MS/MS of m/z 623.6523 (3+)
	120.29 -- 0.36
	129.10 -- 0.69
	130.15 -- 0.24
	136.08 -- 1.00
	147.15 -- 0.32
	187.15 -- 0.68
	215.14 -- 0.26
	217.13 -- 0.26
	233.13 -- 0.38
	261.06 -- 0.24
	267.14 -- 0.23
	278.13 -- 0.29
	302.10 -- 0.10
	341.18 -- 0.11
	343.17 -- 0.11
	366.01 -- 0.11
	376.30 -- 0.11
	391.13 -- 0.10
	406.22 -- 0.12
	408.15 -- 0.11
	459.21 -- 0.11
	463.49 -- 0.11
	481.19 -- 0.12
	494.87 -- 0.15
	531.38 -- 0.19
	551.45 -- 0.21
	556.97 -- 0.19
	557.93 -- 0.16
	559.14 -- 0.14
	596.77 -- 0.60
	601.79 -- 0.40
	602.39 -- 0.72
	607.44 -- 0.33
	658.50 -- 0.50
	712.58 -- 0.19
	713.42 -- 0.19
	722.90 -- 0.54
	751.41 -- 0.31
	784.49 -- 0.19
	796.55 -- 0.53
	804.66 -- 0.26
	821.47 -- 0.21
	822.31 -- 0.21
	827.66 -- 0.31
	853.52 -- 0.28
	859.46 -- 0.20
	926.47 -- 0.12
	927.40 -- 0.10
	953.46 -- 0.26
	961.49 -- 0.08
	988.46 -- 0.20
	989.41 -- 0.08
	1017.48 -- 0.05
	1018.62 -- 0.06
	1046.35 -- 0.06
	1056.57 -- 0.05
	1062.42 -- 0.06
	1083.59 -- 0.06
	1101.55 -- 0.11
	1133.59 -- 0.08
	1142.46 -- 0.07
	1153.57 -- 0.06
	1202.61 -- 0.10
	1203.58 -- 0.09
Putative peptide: YNM[Oxidation]ELTLEEAVRGVTK (prob. 0.99)
Modified residues: oxidation on M3; Share of listed intensity explained: 47%; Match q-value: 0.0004; Precursor neutral mass: 1867.935 Da
Peak identities:
* 129.10 = y1-H2O
* 136.08 = Y immonium
* 147.15 = y1
* 261.06 = b2-NH3
* 278.13 = b2
* 366.01 = y7²⁺
* 408.15 = b3-NH3
* 494.87 = y9²⁺
* 531.38 = y14³⁺
* 551.45 = y10²⁺
* 596.77 = b10-H2O²⁺
* 601.79 = y11²⁺
* 658.50 = y12²⁺
* 713.42 = y7-NH3
* 722.90 = y13²⁺
* 796.55 = y14²⁺
* 859.46 = y8
* 988.46 = y9
* 989.41 = y9 M+1
* 1083.59 = y10-H2O
* 1101.55 = y10
* 1202.61 = y11
* 1203.58 = y11 M+1

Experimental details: Enzyme used for proteolysis: trypsin. The fragmentation method was HCD, and the measurements were made on Orbitrap Fusion. Fragment masses are of low resolution, good to about 0.5 m/z.